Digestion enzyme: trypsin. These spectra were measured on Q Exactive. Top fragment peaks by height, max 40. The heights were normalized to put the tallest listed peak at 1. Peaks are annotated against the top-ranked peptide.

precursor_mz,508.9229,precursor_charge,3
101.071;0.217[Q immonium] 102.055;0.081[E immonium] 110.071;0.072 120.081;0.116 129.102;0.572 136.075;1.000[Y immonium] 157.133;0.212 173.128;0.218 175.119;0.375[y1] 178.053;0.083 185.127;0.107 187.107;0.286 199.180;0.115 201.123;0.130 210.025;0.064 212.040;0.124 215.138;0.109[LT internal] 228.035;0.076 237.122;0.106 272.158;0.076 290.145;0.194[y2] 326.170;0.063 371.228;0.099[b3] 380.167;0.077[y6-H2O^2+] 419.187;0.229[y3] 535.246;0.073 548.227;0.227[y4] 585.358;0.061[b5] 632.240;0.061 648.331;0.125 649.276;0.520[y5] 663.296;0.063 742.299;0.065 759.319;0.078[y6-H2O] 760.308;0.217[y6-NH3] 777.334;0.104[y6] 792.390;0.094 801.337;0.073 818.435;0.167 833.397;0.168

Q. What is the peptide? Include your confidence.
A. {"IKELTYQTEEDR": "very strong, 98%"}

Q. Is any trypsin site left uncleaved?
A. No cut occurred after K2, so the count is 1.